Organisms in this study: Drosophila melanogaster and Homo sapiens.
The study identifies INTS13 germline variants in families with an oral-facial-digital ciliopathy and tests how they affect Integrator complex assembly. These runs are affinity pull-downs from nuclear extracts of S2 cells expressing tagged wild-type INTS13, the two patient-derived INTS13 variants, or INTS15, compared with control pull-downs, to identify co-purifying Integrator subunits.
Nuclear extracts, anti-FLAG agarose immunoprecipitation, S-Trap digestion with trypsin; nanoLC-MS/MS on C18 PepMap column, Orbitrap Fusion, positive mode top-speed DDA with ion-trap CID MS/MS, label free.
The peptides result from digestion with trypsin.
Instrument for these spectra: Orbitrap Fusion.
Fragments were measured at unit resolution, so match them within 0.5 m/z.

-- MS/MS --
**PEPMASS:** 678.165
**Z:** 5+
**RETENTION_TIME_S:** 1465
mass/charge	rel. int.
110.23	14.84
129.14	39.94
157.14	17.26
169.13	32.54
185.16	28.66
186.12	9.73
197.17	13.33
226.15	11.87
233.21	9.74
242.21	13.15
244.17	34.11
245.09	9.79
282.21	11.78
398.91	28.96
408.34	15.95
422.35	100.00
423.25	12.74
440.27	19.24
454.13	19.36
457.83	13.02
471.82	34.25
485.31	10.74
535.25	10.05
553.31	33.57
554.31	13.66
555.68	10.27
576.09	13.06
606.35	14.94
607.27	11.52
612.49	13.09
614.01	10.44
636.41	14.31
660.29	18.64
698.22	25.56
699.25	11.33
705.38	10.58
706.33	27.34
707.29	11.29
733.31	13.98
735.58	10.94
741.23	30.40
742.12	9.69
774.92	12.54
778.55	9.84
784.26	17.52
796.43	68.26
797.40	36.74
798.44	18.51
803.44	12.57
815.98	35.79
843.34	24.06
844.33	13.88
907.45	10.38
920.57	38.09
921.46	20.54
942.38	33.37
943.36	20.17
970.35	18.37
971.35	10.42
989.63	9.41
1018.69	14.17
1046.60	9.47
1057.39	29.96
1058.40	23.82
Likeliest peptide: KGYEEVHVPALKPVPFDANEELQPVDKLPK (confidence 99%)
Modifications: none; Molecular formula: C156H244N38O46; Monoisotopic mass: 3385.7922 Da; Matched intensity: 52%; Bond coverage: 12 of 29; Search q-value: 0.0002; Protein match: U5 small nuclear ribonucleoprotein 200 kDa helicase (Brr2, Q9VUV9); Residues: 440-469; Neutral mass: 3385.789 Da
Peak annotations: 129.14 y1-H2O | 226.15 y2-H2O | 244.17 y2 | 398.91 y7++ | 422.35 b7++ | 471.82 b8++ | 485.31 y4 | 555.68 b10++ | 612.49 b11++ | 705.38 y12++ | 706.33 b6 | 707.29 b6 isotope | 741.23 b20+++ or y13++ | 796.43 y7 | 797.40 y7 isotope | 815.98 y22+++ | 843.34 b7 | 844.33 b7 isotope | 907.45 y8-NH3 | 920.57 y16++ | 942.38 b8 | 943.36 b8 isotope | 989.63 b18++ | 1018.69 y18++ | 1046.60 b19++